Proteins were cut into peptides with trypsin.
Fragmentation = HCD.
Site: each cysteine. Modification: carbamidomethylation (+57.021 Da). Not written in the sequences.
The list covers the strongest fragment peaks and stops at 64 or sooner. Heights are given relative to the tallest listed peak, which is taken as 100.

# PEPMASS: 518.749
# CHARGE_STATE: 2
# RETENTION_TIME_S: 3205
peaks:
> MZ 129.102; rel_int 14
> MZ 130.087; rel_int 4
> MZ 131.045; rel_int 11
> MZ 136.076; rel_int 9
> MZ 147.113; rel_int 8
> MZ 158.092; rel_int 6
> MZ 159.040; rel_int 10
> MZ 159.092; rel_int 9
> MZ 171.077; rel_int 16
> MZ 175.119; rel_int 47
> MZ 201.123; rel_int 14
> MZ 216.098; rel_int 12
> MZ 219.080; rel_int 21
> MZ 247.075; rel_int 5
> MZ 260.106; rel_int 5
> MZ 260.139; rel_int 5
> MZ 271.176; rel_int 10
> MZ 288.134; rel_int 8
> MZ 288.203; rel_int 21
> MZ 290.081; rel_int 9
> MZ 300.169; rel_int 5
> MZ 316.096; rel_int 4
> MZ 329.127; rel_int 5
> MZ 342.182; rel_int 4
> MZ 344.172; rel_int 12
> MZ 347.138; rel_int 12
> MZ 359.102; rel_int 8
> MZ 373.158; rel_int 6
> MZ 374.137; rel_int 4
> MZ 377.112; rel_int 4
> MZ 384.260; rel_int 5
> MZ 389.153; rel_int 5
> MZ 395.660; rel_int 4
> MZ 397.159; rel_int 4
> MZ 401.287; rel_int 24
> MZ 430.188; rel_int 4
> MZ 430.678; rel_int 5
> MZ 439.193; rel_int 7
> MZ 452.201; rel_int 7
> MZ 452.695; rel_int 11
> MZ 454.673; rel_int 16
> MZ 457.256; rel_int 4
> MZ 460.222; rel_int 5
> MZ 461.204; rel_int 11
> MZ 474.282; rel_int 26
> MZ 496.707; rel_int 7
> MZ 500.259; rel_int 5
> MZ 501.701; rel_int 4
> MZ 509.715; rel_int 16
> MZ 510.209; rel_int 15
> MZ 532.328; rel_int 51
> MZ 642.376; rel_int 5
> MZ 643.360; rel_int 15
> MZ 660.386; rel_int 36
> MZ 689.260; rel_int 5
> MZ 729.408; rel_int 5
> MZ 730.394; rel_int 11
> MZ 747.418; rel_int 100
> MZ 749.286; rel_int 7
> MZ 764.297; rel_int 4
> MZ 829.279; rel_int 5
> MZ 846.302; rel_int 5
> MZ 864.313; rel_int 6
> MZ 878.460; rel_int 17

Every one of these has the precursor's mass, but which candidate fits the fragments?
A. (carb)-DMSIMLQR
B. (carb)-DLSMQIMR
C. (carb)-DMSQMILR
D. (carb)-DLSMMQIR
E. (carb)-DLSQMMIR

C, (carb)-DMSQMILR. For the b and y ions, the match counts are 7 for A, 3 for B, 10 for C, 5 for D and 5 for E.

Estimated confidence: 99%
Labelled peaks: {"y1 +R": 175.12, "y2 +L": 288.20, "y3 +I": 401.29, "y4 +M": 532.33, "y5 +Q": 660.39, "y6 +S": 747.42, "y7 +M": 878.46, "b1 +(carb)-D": 159.04, "b2 +M": 290.08, "b3 +S": 377.11, "y1-NH3": 158.09, "y2-NH3": 271.18, "y3-NH3": 384.26, "y5-NH3": 643.36, "y6-H2O": 729.41, "y6-NH3": 730.39, "b3-H2O": 359.10, "a1": 131.05, "internal SQ": 216.10, "internal MS": 219.08, "internal QM": 260.11, "internal MSQ-H2O": 329.13, "internal MSQ": 347.14, "internal SQMI": 460.22}